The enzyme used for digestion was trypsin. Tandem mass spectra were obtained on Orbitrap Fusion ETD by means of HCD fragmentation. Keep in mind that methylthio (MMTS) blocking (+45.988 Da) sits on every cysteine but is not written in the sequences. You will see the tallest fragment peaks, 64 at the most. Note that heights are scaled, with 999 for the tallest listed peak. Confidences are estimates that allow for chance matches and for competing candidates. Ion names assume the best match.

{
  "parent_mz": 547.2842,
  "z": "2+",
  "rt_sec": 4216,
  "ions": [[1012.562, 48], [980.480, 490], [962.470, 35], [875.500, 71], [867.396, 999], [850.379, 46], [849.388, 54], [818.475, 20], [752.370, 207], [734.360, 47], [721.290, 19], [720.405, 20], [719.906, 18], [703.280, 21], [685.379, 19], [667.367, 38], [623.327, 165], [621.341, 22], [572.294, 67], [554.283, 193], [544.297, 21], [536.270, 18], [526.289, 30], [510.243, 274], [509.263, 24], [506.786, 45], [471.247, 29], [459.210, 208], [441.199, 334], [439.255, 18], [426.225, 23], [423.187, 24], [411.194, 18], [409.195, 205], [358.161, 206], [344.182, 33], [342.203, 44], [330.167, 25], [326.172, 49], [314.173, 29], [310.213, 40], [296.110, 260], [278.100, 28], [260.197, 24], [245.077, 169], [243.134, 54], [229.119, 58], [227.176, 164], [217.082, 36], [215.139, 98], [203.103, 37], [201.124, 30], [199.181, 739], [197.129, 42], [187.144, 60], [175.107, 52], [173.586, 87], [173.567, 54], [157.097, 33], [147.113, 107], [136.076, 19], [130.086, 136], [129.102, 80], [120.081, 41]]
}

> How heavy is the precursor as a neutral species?
1092.554 Da, the result of (m/z minus 1.00728) times 2.

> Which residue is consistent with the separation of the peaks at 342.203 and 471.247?
With a residue mass of 129.043, glutamate (E) matches the gap of 129.044.

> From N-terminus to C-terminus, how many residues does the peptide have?
Number of residues: 9.

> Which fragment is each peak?
147.11: y1
296.11: y2
409.20: y3
510.24: y4
623.33: y5
752.37: y6
867.40: y7
980.48: y8
227.18: b2
342.20: b3
471.25: b4
685.38: b6
129.10: y1-H2O
130.09: y1-NH3
278.10: y2-H2O
734.36: y6-H2O
849.39: y7-H2O
962.47: y8-H2O
667.37: b6-H2O
199.18: a2
187.14: int(LT-CO)
197.13: int(LT-H2O)
201.12: int(LD-CO)
215.14: int(LT)
217.08: int(DE-CO)
229.12: int(LD)
243.13: int(EL)
245.08: int(DE)
326.17: int(ELT-H2O)
344.18: int(ELT)
358.16: int(LDE)
459.21: int(DELT)

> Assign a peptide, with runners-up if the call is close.
1. ILDELTLCK (99%)

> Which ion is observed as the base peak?
Peak at m/z 867.396, assigned y7: the last 7 residues (DELTLCK), charge 1+.

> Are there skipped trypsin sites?
Missed sites: 0.